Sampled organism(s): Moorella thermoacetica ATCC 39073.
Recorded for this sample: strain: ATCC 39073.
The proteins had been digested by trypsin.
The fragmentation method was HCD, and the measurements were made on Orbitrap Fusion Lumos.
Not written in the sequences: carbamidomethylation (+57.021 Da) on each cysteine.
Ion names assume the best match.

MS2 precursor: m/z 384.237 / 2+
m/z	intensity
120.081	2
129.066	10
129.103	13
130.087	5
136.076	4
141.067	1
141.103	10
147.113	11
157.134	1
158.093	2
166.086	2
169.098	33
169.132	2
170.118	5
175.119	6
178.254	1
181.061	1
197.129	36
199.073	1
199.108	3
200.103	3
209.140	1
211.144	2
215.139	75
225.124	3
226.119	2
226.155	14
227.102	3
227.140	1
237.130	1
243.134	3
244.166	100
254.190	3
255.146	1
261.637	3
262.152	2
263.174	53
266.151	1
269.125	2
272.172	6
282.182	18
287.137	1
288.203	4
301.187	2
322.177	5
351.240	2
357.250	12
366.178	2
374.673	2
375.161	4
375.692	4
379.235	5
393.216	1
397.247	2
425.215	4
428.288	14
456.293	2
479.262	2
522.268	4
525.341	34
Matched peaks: y1 +K = 147.113, y2 +P = 244.166, y3 +I = 357.250, y4 +A = 428.288, y5 +P = 525.341, y5^2 = 263.174, b2 +EI = 243.134, y1-18 = 129.103, y1-17 = 130.087, y2-18 = 226.155, y2-17 = 227.140, b2-18 = 225.124, b3-18 = 322.177, b4-18 = 393.216, a2 = 215.139, int PA-28 = 141.103, int PA = 169.098, int IP = 211.144, int IPA = 282.182, int PAIP = 379.235
Peptide call: EIPAIPK [0.95]
Modified residues: none; Share of listed intensity explained: 75%; Cleavages seen: 5 of 6; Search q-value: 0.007; Measured neutral mass: 766.459 Da; Residues whose order the peaks leave open: E1-I2